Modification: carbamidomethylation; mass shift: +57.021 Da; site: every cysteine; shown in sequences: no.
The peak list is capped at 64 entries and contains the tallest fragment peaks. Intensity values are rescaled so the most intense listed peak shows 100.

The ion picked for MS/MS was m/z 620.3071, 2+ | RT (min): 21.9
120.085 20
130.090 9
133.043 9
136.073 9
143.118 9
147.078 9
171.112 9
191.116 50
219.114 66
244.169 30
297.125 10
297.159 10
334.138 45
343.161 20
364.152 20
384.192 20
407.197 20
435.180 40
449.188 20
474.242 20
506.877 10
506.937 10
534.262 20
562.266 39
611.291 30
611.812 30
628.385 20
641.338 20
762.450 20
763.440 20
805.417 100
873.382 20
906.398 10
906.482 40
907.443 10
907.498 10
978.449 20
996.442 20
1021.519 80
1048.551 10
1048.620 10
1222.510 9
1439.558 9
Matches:
1. AFDTPGYMIPK, probability 90%
Error: -0.7 ppm; Matched intensity: 60%; Bond coverage: 4 of 10; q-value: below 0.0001; Residues whose order the peaks leave open: A1-F2, P5-I9, P10-K11
What each peak is:
| m/z | ion |
|---|---|
| 244.17 | y2 |
| 805.42 | y7 |
| 906.48 | y8 |
| 1021.52 | y9 |
| 219.11 | b2 |
| 334.14 | b3 |
| 435.18 | b4 |
| 996.44 | b9 |
| 978.45 | b9-18 |
| 191.12 | a2 |
| 611.29 | prec-18^2 |
| 364.15 | internal FDT |
| 449.19 | internal PGYM |
| 562.27 | internal PGYMI |
| 136.07 | Y immonium |

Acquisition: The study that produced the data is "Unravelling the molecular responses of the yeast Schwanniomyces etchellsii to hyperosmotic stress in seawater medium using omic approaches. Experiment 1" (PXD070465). The sample: organism: Schwanniomyces etchellsii; strain: CECT 11406; material: yeast cells. Digestion was done with trypsin. The data come from TripleTOF 6600+.